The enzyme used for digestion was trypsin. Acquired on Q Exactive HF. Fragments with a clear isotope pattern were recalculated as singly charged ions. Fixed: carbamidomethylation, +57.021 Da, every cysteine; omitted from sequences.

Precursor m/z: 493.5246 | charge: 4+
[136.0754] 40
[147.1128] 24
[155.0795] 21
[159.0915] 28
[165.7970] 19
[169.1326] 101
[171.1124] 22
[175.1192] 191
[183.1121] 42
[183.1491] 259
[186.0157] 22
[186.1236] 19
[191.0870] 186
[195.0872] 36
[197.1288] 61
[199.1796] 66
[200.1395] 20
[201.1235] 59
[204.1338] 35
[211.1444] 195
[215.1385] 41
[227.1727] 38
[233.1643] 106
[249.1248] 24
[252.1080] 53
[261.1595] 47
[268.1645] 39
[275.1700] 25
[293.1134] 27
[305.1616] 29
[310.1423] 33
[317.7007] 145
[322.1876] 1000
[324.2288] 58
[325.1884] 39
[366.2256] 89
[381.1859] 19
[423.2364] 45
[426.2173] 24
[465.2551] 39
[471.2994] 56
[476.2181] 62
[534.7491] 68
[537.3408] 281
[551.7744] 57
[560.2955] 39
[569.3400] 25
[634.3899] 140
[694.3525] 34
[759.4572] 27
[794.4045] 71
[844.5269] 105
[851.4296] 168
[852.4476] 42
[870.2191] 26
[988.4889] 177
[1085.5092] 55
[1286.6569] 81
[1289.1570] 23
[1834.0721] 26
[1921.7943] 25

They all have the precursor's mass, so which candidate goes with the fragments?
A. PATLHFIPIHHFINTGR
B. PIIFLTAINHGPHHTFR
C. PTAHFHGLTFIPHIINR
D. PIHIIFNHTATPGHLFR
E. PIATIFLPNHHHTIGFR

B, i.e. PIIFLTAINHGPHHTFR.

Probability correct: 99%
Explained peaks: 175.1192 = y1, 183.1491 = a2, 195.0872 = internal HG, 197.1288 = internal LT-H2O, 211.1444 = b2, 215.1385 = internal LT, 233.1643 = internal IF-CO, 249.1248 = internal TF, 252.1080 = internal NH, 261.1595 = internal IF, 305.1616 = y2-NH3, 322.1876 = y2, 324.2288 = b3, 423.2364 = y3, 426.2173 = y7^2, 471.2994 = b4, 551.7744 = y9^2, 560.2955 = y4, 694.3525 = y12^2, 794.4045 = y6, 851.4296 = y7, 988.4889 = y8, 1085.5092 = y9-NH3, 1286.6569 = y11